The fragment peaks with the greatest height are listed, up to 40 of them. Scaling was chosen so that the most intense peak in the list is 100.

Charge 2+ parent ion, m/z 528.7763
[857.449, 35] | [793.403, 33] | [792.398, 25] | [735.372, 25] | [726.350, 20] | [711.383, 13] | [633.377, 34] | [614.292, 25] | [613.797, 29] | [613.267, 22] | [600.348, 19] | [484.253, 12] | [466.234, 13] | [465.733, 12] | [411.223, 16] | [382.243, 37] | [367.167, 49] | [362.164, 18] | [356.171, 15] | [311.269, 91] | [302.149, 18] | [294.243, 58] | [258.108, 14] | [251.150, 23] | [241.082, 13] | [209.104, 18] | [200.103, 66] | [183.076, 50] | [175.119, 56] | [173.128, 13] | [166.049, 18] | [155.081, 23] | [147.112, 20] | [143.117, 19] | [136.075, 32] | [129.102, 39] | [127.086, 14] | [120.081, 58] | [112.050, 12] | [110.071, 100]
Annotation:
m/z 110.071: imm H
m/z 120.081: imm F
m/z 183.076: b2-NH3
m/z 200.103: b2
m/z 356.171: internal-FAH
m/z 382.243: y3
m/z 484.253: y8-H2O^2+
m/z 600.348: y5
m/z 711.383: y6-NH3
m/z 857.449: y7
Plausible peptides:
1. AQEQFAHLL	0.45
Observed mass: 1055.538 Da

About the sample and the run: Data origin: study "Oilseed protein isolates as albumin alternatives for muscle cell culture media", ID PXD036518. Sample conditions: organism: Brassica napus; material: rapeseed protein isolate; extract: alkaline extraction, acid precipitation, soluble at pH 7.2, ultrafiltration 3 kDa. Digested with trypsin. Instrument and fragmentation method: Orbitrap Exploris 480, HCD.